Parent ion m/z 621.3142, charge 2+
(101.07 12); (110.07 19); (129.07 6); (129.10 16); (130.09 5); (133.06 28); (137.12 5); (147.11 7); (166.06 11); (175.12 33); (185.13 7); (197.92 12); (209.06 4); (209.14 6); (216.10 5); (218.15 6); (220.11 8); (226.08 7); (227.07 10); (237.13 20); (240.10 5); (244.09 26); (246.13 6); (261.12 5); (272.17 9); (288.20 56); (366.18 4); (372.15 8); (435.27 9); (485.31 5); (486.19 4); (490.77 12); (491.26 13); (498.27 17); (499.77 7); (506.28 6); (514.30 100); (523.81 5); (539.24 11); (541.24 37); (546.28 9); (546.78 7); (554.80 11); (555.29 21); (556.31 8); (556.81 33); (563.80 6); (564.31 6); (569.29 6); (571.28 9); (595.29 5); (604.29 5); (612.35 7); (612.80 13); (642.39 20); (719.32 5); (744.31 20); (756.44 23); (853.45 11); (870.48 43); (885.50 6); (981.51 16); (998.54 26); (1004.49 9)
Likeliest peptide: DQQNNKPEIR
Posterior probability: 0.99
Precursor error: -1.7 ppm
Bonds covered: 8 of 9
Precursor neutral mass: 1240.614 Da
Matched peaks:
* 101.07 = imm. Q
* 175.12 = y1
* 216.10 = a2
* 226.08 = b2-H2O
* 227.07 = b2-NH3
* 244.09 = b2
* 288.20 = y2
* 372.15 = b3
* 486.19 = b4
* 490.77 = y8-H2O++
* 491.26 = y8-NH3++
* 499.77 = y8++
* 514.30 = y4
* 554.80 = y9-H2O++
* 555.29 = y9-NH3++
* 563.80 = y9++
* 612.80 = precursor-NH3++
* 642.39 = y5
* 756.44 = y6
* 853.45 = y7-NH3
* 870.48 = y7
* 981.51 = y8-NH3
* 998.54 = y8

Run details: The sample was obtained from Homo sapiens. The sample: strain: HEK293; material: cells; extract: total proteome; method: SILAC labelling; fraction: 06. The digesting enzyme was trypsin. Fragmentation = HCD.